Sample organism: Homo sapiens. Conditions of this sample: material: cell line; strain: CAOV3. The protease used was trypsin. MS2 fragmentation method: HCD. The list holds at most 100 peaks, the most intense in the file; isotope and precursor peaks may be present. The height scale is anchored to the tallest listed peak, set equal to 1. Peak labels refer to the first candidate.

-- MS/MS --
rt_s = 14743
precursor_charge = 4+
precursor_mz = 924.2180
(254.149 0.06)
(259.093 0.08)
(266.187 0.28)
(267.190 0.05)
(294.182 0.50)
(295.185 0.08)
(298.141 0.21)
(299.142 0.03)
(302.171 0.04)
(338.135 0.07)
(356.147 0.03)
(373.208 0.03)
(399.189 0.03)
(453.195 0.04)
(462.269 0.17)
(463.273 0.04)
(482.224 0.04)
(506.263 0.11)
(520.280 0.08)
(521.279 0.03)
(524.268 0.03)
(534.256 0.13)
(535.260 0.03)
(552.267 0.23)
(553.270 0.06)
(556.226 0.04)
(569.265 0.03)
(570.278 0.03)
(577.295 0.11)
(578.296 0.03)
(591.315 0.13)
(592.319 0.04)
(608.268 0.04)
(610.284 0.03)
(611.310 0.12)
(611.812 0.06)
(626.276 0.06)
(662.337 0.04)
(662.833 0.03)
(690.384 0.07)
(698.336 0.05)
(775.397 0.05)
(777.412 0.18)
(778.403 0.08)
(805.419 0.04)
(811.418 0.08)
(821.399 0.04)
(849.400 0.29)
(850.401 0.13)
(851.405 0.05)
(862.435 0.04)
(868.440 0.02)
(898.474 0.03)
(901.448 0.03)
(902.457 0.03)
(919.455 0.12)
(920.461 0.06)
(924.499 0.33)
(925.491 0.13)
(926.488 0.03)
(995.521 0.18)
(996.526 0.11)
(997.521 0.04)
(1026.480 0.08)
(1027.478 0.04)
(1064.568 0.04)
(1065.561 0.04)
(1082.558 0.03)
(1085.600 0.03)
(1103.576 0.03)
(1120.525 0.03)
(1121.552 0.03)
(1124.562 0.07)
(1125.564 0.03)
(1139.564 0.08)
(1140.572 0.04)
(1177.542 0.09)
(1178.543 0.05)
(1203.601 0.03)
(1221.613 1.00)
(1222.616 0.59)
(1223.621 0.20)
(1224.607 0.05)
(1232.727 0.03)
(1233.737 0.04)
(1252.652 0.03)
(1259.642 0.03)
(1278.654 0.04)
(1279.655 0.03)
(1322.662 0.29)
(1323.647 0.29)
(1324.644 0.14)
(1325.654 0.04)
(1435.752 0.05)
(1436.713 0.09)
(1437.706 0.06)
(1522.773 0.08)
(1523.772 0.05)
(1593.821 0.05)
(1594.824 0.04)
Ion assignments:
  1221.613 y11
  1222.616 y11 13C
  294.182 int(PPV)
  1322.662 y12
  849.400 b8
  552.267 b5
  298.141 int(PEA)
  1223.621 y11 13C2
  777.412 y7
  995.521 y9
  462.269 y4
  534.256 b5-H2O
  591.315 int(PPVPEA)
  850.401 b8 13C
  611.310 y11^2+
  577.295 y5
  996.526 y9 13C
  1177.542 b12
  259.093 b2
  520.280 int(PPVPE)
  295.185 int(PPV) 13C
  1522.773 y14
  690.384 y6
  1124.562 y10
  338.135 b3-H2O
  553.270 b5 13C
  611.812 y11^2+ 13C
  1523.772 y14 13C
  1593.821 y15
  851.405 b8 13C2
  1435.752 y13
  1178.543 b12 13C
  482.224 int(PEAPS)
  1594.824 y15 13C
  463.273 y4 13C
  302.171 int(SLT)
  592.319 int(PPVPEA) 13C
  997.521 y9 13C2
  1278.654 y25-H2O^2+
  453.195 b4
  535.260 b5-H2O 13C
  1125.564 y10 13C
  299.142 int(PEA) 13C
  356.147 b3
  521.279 int(PPVPE) 13C
  1120.525 b11
  578.296 y5 13C
  373.208 int(ASLT)
  399.189 int(TPEA)
  1203.601 y11-H2O
Assignment: EEPPVPEAPSSGPPSSSLELLASLTPEAFSLDSSLR, very high
Modified residues: none | Molecular formula: C162H257N39O59 | Calculated mass: 3692.8309 Da | Precursor error: +3.2 ppm | Protein's organism: Homo sapiens | Precursor neutral mass: 3692.843 Da